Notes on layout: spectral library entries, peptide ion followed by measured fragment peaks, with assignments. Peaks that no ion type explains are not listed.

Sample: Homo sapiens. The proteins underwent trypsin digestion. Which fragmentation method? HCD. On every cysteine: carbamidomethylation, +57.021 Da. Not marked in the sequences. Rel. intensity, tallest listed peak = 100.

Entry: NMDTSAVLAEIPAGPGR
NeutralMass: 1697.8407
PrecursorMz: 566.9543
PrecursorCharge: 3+
| No. | mz | relative abundance | ion |
| --- | --- | --- | --- |
| 1 | 554.306 | 100 | y6 |
| 2 | 277.656 | 20 | y6²⁺ |
| 3 | 457.253 | 13 | y5 |
| 4 | 386.215 | 11 | y4 |
| 5 | 719.304 | 10 | b7 |
| 6 | 667.391 | 7 | y7 |
| 7 | 796.434 | 7 | y8 |
| 8 | 867.471 | 7 | y9 |
| 9 | 102.056 | 6 | imm E |
| 10 | 175.119 | 6 | y1 |
| 11 | 201.087 | 6 | int. AE |
| 12 | 185.165 | 6 | int. VL-CO |
| 13 | 218.096 | 5 | a2 |
| 14 | 620.234 | 4 | b6 |
| 15 | 702.279 | 4 | b7-NH3 |
| 16 | 602.225 | 4 | b6-H2O |
| 17 | 537.278 | 4 | y6-NH3 |
| 18 | 832.387 | 4 | b8 |
| 19 | 314.172 | 4 | int. LAE |
| 20 | 980.554 | 3 | y10 |
| 21 | 185.129 | 3 | int. LA |
| 22 | 213.160 | 3 | int. VL |
| 23 | 246.091 | 3 | b2 |
//
Confidence in the match: near certain, 99%

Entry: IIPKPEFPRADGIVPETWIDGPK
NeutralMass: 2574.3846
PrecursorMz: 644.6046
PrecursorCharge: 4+
| No. | mz | relative abundance | ion |
| --- | --- | --- | --- |
| 1 | 226.155 | 100 | y2-H2O |
| 2 | 199.181 | 84 | a2 |
| 3 | 1042.522 | 76 | y9 |
| 4 | 301.187 | 70 | y3 |
| 5 | 816.426 | 54 | y7 |
| 6 | 227.103 | 38 | int. PE |
| 7 | 1062.544 | 37 | y19²⁺ |
| 8 | 715.378 | 27 | y6 |
| 9 | 199.108 | 27 | int. PE-CO |
| 10 | 945.471 | 26 | y8 |
| 11 | 529.300 | 24 | y5 |
| 12 | 416.215 | 23 | y4 |
| 13 | 521.764 | 22 | y9²⁺ |
| 14 | 227.178 | 21 | b2 |
| 15 | 328.150 | 14 | int. PET |
| 16 | 244.166 | 14 | y2 |
| 17 | 717.910 | 13 | b13²⁺ |
| 18 | 742.337 | 11 | int. PETWID |
| 19 | 512.759 | 9 | y9-H2O²⁺ |
| 20 | 927.461 | 9 | y8-H2O |
| 21 | 661.367 | 9 | b12²⁺ |
//
Confidence in the match: near certain, 99%